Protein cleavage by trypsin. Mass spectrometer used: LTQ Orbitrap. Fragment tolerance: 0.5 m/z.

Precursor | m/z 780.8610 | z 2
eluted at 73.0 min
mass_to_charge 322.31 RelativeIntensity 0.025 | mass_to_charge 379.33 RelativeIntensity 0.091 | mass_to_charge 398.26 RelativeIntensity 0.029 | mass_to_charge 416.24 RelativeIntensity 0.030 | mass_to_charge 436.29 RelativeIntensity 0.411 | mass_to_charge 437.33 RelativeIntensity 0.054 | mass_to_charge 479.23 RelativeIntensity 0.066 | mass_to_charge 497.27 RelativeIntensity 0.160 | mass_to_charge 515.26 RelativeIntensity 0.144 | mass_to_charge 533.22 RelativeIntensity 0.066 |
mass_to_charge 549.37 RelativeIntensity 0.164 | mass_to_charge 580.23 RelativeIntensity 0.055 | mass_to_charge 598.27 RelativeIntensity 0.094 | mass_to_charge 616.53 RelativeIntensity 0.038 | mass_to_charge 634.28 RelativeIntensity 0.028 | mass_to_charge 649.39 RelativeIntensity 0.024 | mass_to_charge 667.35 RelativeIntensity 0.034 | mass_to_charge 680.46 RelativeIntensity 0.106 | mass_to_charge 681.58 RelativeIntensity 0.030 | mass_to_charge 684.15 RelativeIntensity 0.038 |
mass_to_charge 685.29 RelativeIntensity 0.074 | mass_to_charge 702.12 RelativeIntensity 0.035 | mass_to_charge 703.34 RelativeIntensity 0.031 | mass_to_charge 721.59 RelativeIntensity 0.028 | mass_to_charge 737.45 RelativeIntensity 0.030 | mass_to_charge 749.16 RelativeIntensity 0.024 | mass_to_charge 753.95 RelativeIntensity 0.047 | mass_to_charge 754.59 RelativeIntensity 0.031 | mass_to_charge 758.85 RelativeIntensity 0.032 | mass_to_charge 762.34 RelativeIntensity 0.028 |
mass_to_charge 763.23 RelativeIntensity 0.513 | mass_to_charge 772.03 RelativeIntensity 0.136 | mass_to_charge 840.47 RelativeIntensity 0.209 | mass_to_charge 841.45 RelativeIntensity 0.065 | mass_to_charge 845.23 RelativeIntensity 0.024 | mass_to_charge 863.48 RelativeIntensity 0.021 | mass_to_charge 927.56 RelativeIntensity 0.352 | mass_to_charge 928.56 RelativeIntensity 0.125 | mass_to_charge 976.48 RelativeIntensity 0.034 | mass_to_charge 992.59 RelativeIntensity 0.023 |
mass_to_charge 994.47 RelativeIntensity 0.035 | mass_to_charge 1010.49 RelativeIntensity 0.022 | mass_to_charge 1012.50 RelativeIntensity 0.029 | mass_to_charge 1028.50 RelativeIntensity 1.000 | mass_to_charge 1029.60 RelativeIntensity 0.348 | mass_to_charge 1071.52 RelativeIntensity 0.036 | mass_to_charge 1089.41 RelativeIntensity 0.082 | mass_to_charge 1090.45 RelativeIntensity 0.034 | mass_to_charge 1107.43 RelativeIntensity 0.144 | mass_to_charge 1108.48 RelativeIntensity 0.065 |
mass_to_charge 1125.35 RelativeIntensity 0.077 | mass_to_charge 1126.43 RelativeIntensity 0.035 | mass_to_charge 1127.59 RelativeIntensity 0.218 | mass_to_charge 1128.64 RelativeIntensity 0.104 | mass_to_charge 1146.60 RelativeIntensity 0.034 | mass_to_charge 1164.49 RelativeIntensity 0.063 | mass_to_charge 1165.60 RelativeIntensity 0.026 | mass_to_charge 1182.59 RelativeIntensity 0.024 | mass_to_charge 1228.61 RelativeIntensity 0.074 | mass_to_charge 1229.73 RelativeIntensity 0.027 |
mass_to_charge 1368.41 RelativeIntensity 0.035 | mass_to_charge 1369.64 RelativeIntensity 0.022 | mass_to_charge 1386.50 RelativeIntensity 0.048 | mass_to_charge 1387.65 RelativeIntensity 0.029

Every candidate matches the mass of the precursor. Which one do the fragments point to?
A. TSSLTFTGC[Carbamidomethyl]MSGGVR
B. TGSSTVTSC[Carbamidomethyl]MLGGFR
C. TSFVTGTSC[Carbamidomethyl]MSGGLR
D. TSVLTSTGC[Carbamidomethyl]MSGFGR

Select B (TGSSTVTSC[Carbamidomethyl]MLGGFR).

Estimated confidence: 99%
Interpreted peaks:
322.31 → y2+
379.33 → y3+
416.24 → b5-H2O+
436.29 → y4+
437.33 → y4+ M+1
515.26 → b6-H2O+
533.22 → b6+
549.37 → y5+
634.28 → b7+
680.46 → y6+
681.58 → y6+ M+1
772.03 → parent-H2O++
840.47 → y7+
841.45 → y7+ M+1
863.48 → b9-H2O+
927.56 → y8+
928.56 → y8+ M+1
994.47 → b10-H2O+
1010.49 → y9-H2O+
1012.50 → b10+
1028.50 → y9+
1029.60 → y9+ M+1
1107.43 → b11-H2O+
1108.48 → b11-H2O+ M+1
1127.59 → y10+
1128.64 → y10+ M+1
1164.49 → b12-H2O+
1165.60 → b12-H2O+ M+1
1182.59 → b12+
1228.61 → y11+
1229.73 → y11+ M+1